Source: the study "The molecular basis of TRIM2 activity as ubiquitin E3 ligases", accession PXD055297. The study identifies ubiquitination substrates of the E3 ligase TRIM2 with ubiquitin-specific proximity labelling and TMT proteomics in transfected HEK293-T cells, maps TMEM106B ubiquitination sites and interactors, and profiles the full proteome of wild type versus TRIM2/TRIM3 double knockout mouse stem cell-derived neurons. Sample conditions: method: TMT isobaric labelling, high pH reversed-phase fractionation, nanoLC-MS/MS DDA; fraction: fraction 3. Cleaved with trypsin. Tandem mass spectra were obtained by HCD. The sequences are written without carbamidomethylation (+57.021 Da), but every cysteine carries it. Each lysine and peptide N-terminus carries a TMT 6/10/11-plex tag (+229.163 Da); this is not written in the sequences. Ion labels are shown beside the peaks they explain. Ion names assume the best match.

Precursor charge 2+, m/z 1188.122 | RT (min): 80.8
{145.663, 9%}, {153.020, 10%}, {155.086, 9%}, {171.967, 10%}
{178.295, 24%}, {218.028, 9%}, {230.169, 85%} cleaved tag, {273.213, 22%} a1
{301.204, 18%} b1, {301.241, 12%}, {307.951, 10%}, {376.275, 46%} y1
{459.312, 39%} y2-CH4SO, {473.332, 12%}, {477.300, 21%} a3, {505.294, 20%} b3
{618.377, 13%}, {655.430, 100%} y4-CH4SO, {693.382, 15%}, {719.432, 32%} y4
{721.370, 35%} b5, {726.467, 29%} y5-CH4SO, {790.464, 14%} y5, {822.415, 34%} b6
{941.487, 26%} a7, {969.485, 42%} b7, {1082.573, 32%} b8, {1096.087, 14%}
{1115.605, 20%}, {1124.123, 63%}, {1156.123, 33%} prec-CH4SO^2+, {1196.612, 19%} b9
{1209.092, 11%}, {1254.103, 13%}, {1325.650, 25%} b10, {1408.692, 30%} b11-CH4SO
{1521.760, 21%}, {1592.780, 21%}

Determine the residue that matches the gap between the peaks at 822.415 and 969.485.
Here the gap is 147.070, a match for phenylalanine (F) with its residue mass of 147.068.

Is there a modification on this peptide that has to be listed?
Yes, specifically oxidation on M11 and oxidation on M16.

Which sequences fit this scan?
AGFSETFLNEM(+15.99)IAPVM(+15.99)K
Confidence: 0.99
Next best: none

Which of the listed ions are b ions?
b1, b3, b5, b6, b7, b8, b9 and b10.

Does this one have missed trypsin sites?
Zero missed sites.

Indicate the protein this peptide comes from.
Prenylcysteine oxidase 1 (Pcyox1, Q9CQF9, Mus musculus), residues 206 to 222.